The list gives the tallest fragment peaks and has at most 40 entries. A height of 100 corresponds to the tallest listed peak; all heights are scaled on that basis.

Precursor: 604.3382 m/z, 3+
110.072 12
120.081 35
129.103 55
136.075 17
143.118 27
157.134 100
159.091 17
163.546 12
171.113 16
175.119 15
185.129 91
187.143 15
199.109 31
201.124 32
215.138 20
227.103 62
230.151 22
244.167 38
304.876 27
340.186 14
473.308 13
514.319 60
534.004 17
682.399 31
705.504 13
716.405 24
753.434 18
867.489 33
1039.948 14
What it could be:
* RMIIPAANLDGWTKPK - 0.99
Modified residues: none; Chemical formula: C82H135N23O21S; Theoretical neutral mass: 1809.9924 Da; Mass error: +0.2 ppm; Share of listed intensity explained: 37%; Backbone bonds with an ion: 8 of 15; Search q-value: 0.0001; Source protein: DNA repair protein RadA (radA, P37572); Residues: 423-438; Taxon: Bacillus subtilis; Order taken from the database: R1-I3, P5-A6, L9-D10, G11-W12, T13-K14, P15-K16
Marked peaks:
110.072 12 n/a
120.081 35 n/a
129.103 55 y1-H2O
136.075 17 n/a
143.118 27 n/a
157.134 100 n/a
159.091 17 imm. W
163.546 12 n/a
171.113 16 n/a
175.119 15 n/a
185.129 91 n/a
187.143 15 n/a
199.109 31 n/a
201.124 32 b3++
215.138 20 n/a
227.103 62 n/a
230.151 22 n/a
244.167 38 y2
304.876 27 n/a
340.186 14 n/a
473.308 13 y4
514.319 60 b4
534.004 17 n/a
682.399 31 b6
705.504 13 n/a
716.405 24 y6
753.434 18 b7
867.489 33 b8
1039.948 14 n/a

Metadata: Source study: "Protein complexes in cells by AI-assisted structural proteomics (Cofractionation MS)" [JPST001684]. The sample was sourced from Bacillus subtilis subsp. subtilis str. 168. Recorded for this sample: strain: 168. The peptides come from proteins digested with trypsin. These spectra were measured on Q Exactive.